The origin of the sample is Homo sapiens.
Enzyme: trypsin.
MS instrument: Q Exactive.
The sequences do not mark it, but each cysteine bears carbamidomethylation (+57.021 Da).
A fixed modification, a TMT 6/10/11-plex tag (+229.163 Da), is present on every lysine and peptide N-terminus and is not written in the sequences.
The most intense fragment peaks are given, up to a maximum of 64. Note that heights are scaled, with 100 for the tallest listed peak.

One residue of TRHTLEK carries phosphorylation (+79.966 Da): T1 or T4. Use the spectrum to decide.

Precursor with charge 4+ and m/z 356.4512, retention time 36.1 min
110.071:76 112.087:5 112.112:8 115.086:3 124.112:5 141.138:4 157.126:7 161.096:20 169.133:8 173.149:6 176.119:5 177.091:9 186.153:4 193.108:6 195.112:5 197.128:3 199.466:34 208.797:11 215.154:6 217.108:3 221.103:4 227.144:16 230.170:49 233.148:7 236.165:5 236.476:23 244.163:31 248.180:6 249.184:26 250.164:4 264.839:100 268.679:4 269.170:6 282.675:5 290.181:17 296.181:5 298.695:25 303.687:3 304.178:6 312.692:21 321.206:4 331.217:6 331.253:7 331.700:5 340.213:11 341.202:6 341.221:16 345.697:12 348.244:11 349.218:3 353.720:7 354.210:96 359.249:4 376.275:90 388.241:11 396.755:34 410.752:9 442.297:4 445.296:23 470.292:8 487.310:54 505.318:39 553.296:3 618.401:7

The evidence from b3+++ at 208.797, b2++ at 244.163 and b3++ at 312.692 fits T4 and not T1. Position of the modification: T4. Written out: TRHT[Phospho]LEK.

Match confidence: 0.99
Peaks accounted for: {"b4-H3PO4++": 354.210, "y1": 376.275, "H immonium": 110.071, "y2-H2O": 487.310, "whole tag": 230.170, "y2": 505.318, "b2++": 244.163, "b3++": 312.692, "b3+++": 208.797, "b5-H3PO4++": 410.752, "b2-NH3": 470.292, "y3": 618.401, "b3-NH3++": 304.178, "b1": 331.217, "R-NH3 immonium": 112.087, "y1-NH3": 359.249, "b3-H2O++": 303.687}